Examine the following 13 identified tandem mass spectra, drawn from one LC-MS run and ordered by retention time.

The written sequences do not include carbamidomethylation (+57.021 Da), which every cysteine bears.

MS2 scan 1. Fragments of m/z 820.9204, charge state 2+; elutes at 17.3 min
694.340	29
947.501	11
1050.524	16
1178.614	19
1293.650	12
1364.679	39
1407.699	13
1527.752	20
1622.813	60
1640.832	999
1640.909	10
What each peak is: 694.34 is y(6), 1050.52 is y(9) +NNK, 1178.61 is y(10) +K, 1293.65 is y(11) +D, 1364.68 is y(12) +A, 1527.75 is y(13) +Y, 947.50 is b(8), 1407.70 is b(12), 1640.83 is precursor
Possible sequences:
1) IYADKNNKPAEYSK (0.90)
Calculated mass: 1639.8206 Da; Observed mass: 1639.826 Da; Order taken from the database: N6-K8, P9-Y12, S13-K14

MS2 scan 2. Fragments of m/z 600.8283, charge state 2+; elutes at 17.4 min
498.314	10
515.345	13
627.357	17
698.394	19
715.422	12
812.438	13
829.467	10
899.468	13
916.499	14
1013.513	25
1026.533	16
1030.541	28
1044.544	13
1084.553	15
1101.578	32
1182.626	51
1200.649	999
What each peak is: 515.35 is y(4), 715.42 is y(6) +AE, 829.47 is y(7) +N, 916.50 is y(8) +S, 1030.54 is y(9) +N, 1101.58 is y(10) +A, 1026.53 is b(10), 498.31 is y(4)-NH3, 627.36 is y(5)-NH3, 698.39 is y(6)-NH3, 812.44 is y(7)-NH3, 899.47 is y(8)-NH3, 1013.51 is y(9)-NH3, 1084.55 is y(10)-NH3, 1200.65 is precursor
Possible sequences:
1) VANSNAEALRR (0.99)
Calculated mass: 1199.6371 Da; Protein: Aspartate carbamoyltransferase (pyrB, A0A3M7TGF5); Protein positions: 157-167; Taxon: Chryseobacterium nematophagum; Observed mass: 1199.642 Da; Order taken from the database: A6-E7, A8-R10

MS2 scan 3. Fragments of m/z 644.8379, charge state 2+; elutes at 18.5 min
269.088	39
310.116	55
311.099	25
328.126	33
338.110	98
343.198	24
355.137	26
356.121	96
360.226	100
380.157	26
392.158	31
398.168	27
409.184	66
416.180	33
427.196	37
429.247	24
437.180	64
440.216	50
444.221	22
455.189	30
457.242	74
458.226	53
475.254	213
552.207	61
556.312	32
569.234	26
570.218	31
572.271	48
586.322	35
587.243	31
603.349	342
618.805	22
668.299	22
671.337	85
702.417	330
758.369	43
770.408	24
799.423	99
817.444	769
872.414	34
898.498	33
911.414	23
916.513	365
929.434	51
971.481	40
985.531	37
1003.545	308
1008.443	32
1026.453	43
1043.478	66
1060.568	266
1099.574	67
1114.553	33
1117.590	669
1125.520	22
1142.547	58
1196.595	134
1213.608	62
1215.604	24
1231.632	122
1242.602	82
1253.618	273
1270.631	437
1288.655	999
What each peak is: 360.23 is y(3) +NVK, 475.25 is y(4) +D, 603.35 is y(5) +K, 702.42 is y(6) +V, 817.44 is y(7) +D, 916.51 is y(8) +V, 1003.55 is y(9) +S, 1060.57 is y(10) +G, 1117.59 is y(11) +G, 1231.63 is y(12) +N, 587.24 is b(7), 929.43 is b(10) +VKD, 1043.48 is b(11) +N, 1142.55 is b(12) +V, 343.20 is y(3)-NH3, 457.24 is y(4)-H2O, 458.23 is y(4)-NH3, 586.32 is y(5)-NH3, 898.50 is y(8)-H2O, 985.53 is y(9)-H2O, 1099.57 is y(11)-H2O, 269.09 is b(4)-NH3, 355.14 is b(5)-H2O, 356.12 is b(5)-NH3, 455.19 is b(6)-NH3, 569.23 is b(7)-H2O, 570.22 is b(7)-NH3, 668.30 is b(8)-H2O, 1026.45 is b(11)-NH3, 1125.52 is b(12)-NH3, 1114.55 is a(12), 1288.66 is precursor
Possible sequences:
1) GNGGSVDVKDNVK (0.90)
Calculated mass: 1287.6419 Da; Protein: PorT family protein (D1632_11095, A0A3M7LBI4); Protein positions: 130-142; Taxon: Chryseobacterium nematophagum; Observed mass: 1287.661 Da; Order taken from the database: none

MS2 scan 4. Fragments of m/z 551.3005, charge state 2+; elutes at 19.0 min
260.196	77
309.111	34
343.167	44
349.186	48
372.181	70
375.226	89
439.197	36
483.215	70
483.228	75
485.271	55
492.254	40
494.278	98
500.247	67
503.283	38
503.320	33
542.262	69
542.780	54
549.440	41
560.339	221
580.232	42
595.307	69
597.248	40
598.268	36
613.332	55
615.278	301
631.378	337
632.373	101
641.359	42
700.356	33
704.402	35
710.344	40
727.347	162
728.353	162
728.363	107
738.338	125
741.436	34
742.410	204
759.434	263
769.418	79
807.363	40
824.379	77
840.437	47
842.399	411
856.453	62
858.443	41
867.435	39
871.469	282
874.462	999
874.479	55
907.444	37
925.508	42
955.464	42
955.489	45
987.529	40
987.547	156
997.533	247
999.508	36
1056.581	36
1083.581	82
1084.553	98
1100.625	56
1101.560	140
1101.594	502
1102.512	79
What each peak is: 260.20 is y(2) +IK, 375.23 is y(3) +D, 503.32 is y(4) +K, 560.34 is y(5) +G, 631.38 is y(6) +A, 759.43 is y(7) +Q, 874.46 is y(8) +D, 987.55 is y(9) +L, 494.28 is y(9) 2+, 343.17 is b(3) +NLD, 542.26 is b(5) +QA, 842.40 is b(8) +GKD, 955.49 is b(9) +I, 741.44 is y(7)-H2O, 742.41 is y(7)-NH3, 856.45 is y(8)-H2O, 485.27 is y(9)-H2O 2+, 710.34 is b(7)-NH3, 824.38 is b(8)-H2O, 542.78 is precursor-NH3 2+, 1101.59 is precursor
Possible sequences:
1) NLDQAGKDIK (0.99)
Calculated mass: 1100.5826 Da; Observed mass: 1100.586 Da; Order taken from the database: none

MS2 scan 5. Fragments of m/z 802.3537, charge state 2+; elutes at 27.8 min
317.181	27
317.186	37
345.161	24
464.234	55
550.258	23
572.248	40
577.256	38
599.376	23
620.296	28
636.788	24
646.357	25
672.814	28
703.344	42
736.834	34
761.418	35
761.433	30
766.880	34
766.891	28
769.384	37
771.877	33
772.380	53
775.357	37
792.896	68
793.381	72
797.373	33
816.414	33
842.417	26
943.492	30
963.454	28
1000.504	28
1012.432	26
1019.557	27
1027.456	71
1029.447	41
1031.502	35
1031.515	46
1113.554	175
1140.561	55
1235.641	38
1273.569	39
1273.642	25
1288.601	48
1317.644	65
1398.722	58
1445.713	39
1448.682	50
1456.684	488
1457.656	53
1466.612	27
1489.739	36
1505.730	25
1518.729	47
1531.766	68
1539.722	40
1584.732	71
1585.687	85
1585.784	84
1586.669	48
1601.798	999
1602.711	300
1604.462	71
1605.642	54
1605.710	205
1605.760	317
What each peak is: 646.36 is y(6), 793.38 is y(7) +M[Oxidation], 1027.46 is y(9) +SM[Oxidation], 1140.56 is y(10) +I, 736.83 is y(13) 2+ +SMN, 577.26 is b(5)
Possible sequences:
1) MSMNISM[Oxidation]M[Oxidation]GNTVQK (0.90)
Calculated mass: 1602.6874 Da; Observed mass: 1602.693 Da; Order taken from the database: S2-N4, S6-M7, G9-K14

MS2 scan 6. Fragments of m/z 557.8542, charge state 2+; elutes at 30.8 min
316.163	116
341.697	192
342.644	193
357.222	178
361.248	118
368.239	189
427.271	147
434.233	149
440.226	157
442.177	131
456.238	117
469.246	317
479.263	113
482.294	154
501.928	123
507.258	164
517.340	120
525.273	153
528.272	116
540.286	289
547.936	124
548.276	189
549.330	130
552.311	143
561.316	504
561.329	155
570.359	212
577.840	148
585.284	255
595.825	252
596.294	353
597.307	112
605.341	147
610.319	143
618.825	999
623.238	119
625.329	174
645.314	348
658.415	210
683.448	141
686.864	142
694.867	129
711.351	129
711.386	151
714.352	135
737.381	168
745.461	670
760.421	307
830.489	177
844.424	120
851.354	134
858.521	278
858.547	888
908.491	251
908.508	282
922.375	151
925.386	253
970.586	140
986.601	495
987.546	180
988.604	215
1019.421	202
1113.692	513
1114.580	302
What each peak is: 658.42 is y(6), 745.46 is y(7) +S, 858.55 is y(8) +L, 986.60 is y(9) +Q, 570.36 is b(5), 683.45 is b(6) +L, 316.16 is y(3)-NH3, 549.33 is precursor-NH3 2+
Possible sequences:
1) KQLSLLVTGR (0.99)
Calculated mass: 1113.6870 Da; Protein: Phenylalanine--tRNA ligase beta subunit (pheT, A0A3M7TGJ8); Protein positions: 596-605; Taxon: Chryseobacterium nematophagum; Observed mass: 1113.694 Da; Order taken from the database: V7-R10

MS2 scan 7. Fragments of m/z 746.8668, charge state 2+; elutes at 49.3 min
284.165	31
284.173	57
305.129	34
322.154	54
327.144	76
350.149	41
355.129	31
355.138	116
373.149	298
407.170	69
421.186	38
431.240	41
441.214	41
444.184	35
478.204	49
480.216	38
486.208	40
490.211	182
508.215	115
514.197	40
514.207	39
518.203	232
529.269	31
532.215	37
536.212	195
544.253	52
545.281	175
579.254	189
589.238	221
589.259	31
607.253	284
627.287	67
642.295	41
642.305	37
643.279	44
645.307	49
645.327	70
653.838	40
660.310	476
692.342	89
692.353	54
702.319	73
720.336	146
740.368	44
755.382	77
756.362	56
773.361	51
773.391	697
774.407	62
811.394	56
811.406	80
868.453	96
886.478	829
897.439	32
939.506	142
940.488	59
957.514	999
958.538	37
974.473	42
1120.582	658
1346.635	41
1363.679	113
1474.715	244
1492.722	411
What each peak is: 284.17 is y(2) +HK, 431.24 is y(3) +F, 545.28 is y(4) +N, 660.31 is y(5) +D, 773.39 is y(6) +L, 886.48 is y(7) +I, 957.51 is y(8) +A, 1120.58 is y(9) +Y, 653.84 is y(10) 2+ +W, 1363.68 is y(11) +G, 373.15 is b(3) +EGW, 536.21 is b(4) +Y, 607.25 is b(5) +A, 720.34 is b(6) +I, 1346.64 is b(11), 642.30 is y(5)-H2O, 643.28 is y(5)-NH3, 755.38 is y(6)-H2O, 756.36 is y(6)-NH3, 868.45 is y(7)-H2O, 939.51 is y(8)-H2O, 940.49 is y(8)-NH3, 645.33 is y(10)-NH3 2+, 355.14 is b(3)-H2O, 518.20 is b(4)-H2O, 589.24 is b(5)-H2O, 702.32 is b(6)-H2O, 508.22 is a(4), 579.25 is a(5), 692.34 is a(6), 1492.72 is precursor, 322.15 is internal-WY-CO, 350.15 is internal-WY, 407.17 is internal-GWY, 421.19 is internal-WYA, 514.21 is internal-DNFH
Possible sequences:
1) EGWYAILDNFHK (0.99)
Calculated mass: 1491.7147 Da; Observed mass: 1491.719 Da; Order taken from the database: none

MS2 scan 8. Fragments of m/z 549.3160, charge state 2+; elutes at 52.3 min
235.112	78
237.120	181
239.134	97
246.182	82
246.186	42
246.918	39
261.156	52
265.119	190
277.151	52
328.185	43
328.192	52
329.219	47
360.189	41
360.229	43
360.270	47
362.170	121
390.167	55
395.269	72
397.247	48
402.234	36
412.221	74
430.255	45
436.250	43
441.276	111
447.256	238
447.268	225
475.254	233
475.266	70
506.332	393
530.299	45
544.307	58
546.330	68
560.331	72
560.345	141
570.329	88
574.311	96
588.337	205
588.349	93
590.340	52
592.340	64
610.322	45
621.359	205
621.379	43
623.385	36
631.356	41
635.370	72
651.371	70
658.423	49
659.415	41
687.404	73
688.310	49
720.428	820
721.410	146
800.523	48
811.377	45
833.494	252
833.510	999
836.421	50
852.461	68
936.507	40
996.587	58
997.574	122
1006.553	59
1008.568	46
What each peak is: 246.18 is y(2) +VK, 506.33 is y(4) +FL, 621.36 is y(5) +D, 720.43 is y(6) +V, 833.51 is y(7) +L, 996.59 is y(8) +Y, 265.12 is b(2) +TY, 852.46 is b(7), 360.19 is b(3)-H2O, 237.12 is a(2), 328.19 is internal-LVD, 360.23 is internal-FLV, 362.17 is internal-VDF, 475.25 is internal-LVDF
Possible sequences:
1) TYLVDFLVK (0.99)
Calculated mass: 1096.6168 Da; Observed mass: 1096.617 Da; Order taken from the database: F6-L7, V8-K9

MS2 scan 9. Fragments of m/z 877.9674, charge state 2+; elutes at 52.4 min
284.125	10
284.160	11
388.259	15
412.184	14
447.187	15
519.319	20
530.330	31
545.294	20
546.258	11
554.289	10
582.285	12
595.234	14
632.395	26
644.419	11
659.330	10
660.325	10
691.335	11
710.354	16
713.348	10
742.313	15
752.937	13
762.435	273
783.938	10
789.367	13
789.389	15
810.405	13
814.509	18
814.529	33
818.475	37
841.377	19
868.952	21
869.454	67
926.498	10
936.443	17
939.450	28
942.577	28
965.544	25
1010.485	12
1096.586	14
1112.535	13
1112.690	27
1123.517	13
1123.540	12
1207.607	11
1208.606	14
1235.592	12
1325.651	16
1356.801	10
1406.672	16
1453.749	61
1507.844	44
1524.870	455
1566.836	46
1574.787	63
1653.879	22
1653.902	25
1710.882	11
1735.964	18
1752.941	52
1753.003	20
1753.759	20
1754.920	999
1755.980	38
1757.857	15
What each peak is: 519.32 is y(5), 632.40 is y(6) +L, 818.48 is y(7) +W, 965.54 is y(8) +F, 1096.59 is y(9) +M, 1325.65 is y(11) +DN, 1453.75 is y(12) +K, 1566.84 is y(13) +L, 1653.88 is y(14) +S, 545.29 is b(5), 659.33 is b(6) +N, 1123.52 is b(9) +MFW, 284.16 is b(3)-H2O, 660.33 is b(11)-H2O 2+, 1406.67 is b(12)-H2O, 868.95 is precursor-H2O 2+, 869.45 is precursor-NH3 2+, 1754.92 is precursor
Possible sequences:
1) TSLKDNMFWLTSIAK (0.90)
Calculated mass: 1753.9073 Da; Observed mass: 1753.920 Da; Order taken from the database: T11-K15

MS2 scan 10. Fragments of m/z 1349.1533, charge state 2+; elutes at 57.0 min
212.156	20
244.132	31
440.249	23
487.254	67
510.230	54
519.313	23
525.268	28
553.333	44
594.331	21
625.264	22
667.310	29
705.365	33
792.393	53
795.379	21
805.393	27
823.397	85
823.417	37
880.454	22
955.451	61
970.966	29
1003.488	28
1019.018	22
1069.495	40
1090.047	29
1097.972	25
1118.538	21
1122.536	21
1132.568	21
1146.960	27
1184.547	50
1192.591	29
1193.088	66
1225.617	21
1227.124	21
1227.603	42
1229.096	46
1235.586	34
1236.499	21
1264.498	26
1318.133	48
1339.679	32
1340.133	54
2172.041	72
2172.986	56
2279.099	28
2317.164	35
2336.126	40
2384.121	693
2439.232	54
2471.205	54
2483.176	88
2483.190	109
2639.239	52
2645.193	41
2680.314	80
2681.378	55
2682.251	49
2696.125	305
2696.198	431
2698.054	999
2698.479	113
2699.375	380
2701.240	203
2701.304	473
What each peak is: 487.25 is y(4), 705.37 is y(6) +FA, 792.39 is y(7) +S, 955.45 is y(8) +Y, 1069.50 is y(9) +N, 2384.12 is y(21), 2483.19 is y(22) +V, 525.27 is b(5), 823.40 is b(8) +PSN, 1235.59 is b(12), 805.39 is b(8)-H2O, 1340.13 is precursor-H2O 2+, 510.23 is internal-PNPSN
Possible sequences:
1) DVVPNPSNPSEVFFVNYSFAPNEK (0.90)
Calculated mass: 2696.2758 Da; Protein: T9SS C-terminal target domain-containing protein (D1632_15845, A0A3M7L9A0); Protein positions: 368-391; Taxon: Chryseobacterium nematophagum; Observed mass: 2696.292 Da; Order taken from the database: D1-V2, P4-N5, P6-N8, P9-V12, F13-V15, F19-A20, P21-K24

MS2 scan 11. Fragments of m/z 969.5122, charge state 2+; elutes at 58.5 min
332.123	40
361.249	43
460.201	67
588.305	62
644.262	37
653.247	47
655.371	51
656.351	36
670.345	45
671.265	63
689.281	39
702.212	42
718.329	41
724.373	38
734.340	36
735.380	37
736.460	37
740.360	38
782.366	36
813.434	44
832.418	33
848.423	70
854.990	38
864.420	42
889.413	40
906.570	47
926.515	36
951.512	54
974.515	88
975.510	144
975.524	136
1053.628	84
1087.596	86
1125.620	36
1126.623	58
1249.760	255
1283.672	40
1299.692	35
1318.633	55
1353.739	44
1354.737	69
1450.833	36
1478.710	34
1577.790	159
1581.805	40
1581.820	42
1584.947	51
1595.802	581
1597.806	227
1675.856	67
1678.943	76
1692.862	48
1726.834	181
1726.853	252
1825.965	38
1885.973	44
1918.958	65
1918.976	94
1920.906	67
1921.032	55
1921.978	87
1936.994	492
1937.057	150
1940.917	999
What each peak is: 361.25 is y(3) +ITK, 736.46 is y(6) +YIV, 906.57 is y(8) +LG, 1053.63 is y(9) +F, 1249.76 is y(11) +PV, 1450.83 is y(13) +SN, 1678.94 is y(15) +VE, 689.28 is b(7), 1478.71 is b(14), 1577.79 is b(15) +V, 671.27 is b(7)-H2O
Possible sequences:
1) GSDVESNPVFLGYIVITK (0.90)
Calculated mass: 1937.0146 Da; Protein: Aminopeptidase P family protein (D1632_08100, A0A3M7LA11); Protein positions: 204-221; Taxon: Chryseobacterium nematophagum; Observed mass: 1937.010 Da; Order taken from the database: G1-D3, V4-E5, S6-N7, P8-V9, L11-G12, Y13-I14, I16-K18
Looks chimeric with: VIMPTEAM[Oxidation]VLNTFESIK, 2+, precursor 970.00. Ions: 889.41 is b(8), 951.51 is y(8), 1595.80 is y(14), 1726.83 is y(15)

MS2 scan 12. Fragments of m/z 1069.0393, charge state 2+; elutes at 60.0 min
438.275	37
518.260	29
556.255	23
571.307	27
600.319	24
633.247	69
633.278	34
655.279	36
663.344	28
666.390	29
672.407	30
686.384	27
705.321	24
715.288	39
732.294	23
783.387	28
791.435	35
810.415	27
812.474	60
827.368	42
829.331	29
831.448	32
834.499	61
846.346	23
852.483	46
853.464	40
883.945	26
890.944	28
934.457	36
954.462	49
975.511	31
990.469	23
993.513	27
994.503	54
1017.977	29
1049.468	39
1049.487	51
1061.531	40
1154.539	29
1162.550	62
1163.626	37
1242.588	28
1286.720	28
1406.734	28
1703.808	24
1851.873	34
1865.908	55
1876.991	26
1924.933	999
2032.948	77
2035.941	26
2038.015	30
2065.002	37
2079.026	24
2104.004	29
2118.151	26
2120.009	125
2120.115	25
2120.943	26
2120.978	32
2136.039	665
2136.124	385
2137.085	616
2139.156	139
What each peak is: 518.26 is y(4), 633.28 is y(5) +D, 934.46 is y(8) +TSL, 1049.47 is y(9) +D, 1162.55 is y(10) +L, 1924.93 is y(16), 2038.02 is y(17) +I, 438.28 is b(4), 812.47 is b(7) +LNF, 975.51 is b(8) +Y, 954.46 is y(16)-NH3 2+, 2137.09 is precursor, 600.32 is internal-PQLNF
Possible sequences:
1) VIPQLNFYLDTSLDDVER (0.99)
Calculated mass: 2136.0739 Da; Protein: Ribosome-binding factor A (rbfA, A0A3M7TGP9); Protein positions: 88-105; Taxon: Chryseobacterium nematophagum; Observed mass: 2136.064 Da; Order taken from the database: P3-Q4, L5-F7, T11-L13, D15-R18

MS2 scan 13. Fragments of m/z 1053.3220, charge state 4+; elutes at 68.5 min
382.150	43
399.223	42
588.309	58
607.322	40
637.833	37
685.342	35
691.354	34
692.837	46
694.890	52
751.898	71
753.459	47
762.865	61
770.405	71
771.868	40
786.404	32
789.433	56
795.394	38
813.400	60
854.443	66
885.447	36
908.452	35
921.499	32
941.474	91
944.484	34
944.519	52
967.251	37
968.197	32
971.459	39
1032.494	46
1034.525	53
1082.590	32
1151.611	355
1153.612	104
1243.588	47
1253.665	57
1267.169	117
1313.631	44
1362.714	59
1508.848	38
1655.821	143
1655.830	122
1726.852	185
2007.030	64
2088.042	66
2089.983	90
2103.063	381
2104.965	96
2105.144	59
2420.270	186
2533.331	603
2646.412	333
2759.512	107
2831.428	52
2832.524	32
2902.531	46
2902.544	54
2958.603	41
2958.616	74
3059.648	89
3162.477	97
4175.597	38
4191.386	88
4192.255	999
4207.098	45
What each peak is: 854.44 is y(7), 941.47 is y(8) +S, 1151.61 is y(10) +PI, 607.32 is b(5), 588.31 is b(10) 2+, 751.90 is b(13) 2+ +VID, 2007.03 is b(17), 2420.27 is b(20) +REQ, 2533.33 is b(21) +I, 1267.17 is b(21) 2+, 2646.41 is b(22) +L, 2759.51 is b(23) +L, 2958.60 is b(26) +AAG, 3059.65 is b(27) +T, 1362.71 is y(13)-H2O, 399.22 is internal-TPIS
Possible sequences:
1) IQVEHPITEQVIDYDLIREQILLAAGTPISGINYYPK (0.90)
Calculated mass: 4209.2362 Da; Protein: Biotin carboxylase (accC, A0A3M7L812); Protein positions: 293-329; Taxon: Chryseobacterium nematophagum; Observed mass: 4209.259 Da; Order taken from the database: I1-H5, P6-Q10, V11-D13, Y14-I17, R18-Q20, A24-G26, P28-I29, G31-K37

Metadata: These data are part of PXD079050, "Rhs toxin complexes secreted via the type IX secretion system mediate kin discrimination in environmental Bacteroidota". The sample comes from Chryseobacterium nematophagum. The study asks how Rhs toxin complexes (RtnA, RtnB, RtnC) of Chryseobacterium nematophagum are secreted and whether secretion depends on the type IX secretion system. Culture supernatant proteins (secretomes) from wild type and a T9SS mutant were compared by label-free proteomics, three replicates each. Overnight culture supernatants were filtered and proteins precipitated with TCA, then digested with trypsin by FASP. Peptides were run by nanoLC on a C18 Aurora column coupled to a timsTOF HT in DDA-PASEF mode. The sample: material: culture supernatant (secreted proteins); time: overnight culture; extract: TCA precipitation. Digestion protease: trypsin. Instrument | timsTOF HT.